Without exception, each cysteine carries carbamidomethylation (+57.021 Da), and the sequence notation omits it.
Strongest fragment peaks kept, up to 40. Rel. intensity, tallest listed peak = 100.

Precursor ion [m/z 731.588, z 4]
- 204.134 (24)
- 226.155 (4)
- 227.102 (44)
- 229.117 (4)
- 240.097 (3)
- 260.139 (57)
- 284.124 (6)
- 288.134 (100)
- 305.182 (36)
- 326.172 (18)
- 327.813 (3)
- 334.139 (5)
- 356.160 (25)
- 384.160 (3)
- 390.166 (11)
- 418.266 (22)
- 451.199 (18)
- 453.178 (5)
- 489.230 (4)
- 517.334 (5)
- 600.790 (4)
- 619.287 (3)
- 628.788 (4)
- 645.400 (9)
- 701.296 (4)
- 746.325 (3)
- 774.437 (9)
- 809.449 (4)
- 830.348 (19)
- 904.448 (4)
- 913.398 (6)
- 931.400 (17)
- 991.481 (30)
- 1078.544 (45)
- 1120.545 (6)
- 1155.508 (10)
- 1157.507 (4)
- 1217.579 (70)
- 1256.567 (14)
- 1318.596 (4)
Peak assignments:
- 204.134: y2
- 305.182: y3
- 418.266: y4
- 517.334: y5
- 645.400: y6
- 774.437: y7
- 991.481: y9
- 1120.545: y10
- 1217.579: y11
- 1318.596: y22^2
- 288.134: b2
- 451.199: b3
- 600.790: y11-NH3^2
- 260.139: a2
- 226.155: internal PK
- 227.102: internal PE
- 229.117: internal EV
- 284.124: internal PEG
- 326.172: internal PEV
- 390.166: internal YPE
- 830.348: internal PKCEWE
Suggested sequence: TWYPEVPKCEWETPEGCEQVLTGK, probability 90%
Mods: only the fixed ones
Calculated mass: 2922.3204 Da
Intensity explained: 75%
Bond coverage: 11 of 23
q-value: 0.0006
Protein match: C4b-binding protein alpha chain (C4BPA, P04003)
Taxon: Homo sapiens
Precursor neutral mass: 2922.323 Da
Order not shown by the fragments: T1-W2, P4-T13, G16-C17, G23-K24

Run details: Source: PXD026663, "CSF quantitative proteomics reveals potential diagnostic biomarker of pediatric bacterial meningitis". The material is from Homo sapiens. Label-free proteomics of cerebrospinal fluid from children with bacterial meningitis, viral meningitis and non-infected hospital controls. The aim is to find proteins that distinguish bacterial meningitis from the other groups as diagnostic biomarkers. Sample details: material: cerebrospinal fluid. Digestion protease: trypsin. Spectra were acquired on Q Exactive. Note that fragments of known charge are reported as if singly charged.